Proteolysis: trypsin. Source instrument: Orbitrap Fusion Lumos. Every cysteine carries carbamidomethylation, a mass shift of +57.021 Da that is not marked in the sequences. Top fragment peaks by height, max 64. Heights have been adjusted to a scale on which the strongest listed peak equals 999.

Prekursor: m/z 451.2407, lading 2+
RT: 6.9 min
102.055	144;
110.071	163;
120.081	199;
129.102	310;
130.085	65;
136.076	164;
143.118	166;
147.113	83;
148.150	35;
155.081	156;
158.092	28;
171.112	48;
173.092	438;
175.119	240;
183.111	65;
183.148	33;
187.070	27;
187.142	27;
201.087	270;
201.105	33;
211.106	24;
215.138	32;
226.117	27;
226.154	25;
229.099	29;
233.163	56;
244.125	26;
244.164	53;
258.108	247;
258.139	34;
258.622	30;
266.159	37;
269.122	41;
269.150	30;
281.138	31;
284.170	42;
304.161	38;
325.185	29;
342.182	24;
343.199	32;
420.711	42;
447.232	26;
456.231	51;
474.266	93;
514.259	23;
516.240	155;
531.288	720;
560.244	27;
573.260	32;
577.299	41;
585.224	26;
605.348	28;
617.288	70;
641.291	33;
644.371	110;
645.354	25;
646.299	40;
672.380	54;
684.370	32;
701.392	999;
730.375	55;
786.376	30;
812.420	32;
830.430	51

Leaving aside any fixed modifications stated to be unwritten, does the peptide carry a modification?
None to report.

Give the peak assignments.
175.119 y1 +R
304.161 y2 +E
474.266 y4 +GL
531.288 y5 +G
644.371 y6 +L
701.392 y7 +G
830.430 y8 +E
201.087 b2 +AE
258.108 b3 +G
158.092 y1-NH3
514.259 y5-NH3
684.370 y7-NH3
812.420 y8-H2O
173.092 a2
143.118 int GL-CO
171.112 int GL
187.070 int EG
102.055 imm(E)

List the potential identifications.
AEGLGGLER (prob. 0.99)

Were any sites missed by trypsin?
No missed sites.

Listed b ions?
b2 and b3.

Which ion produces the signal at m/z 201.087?
The signal at m/z 201.087 is annotated b2: the first 2 residues (AE), charge 1+.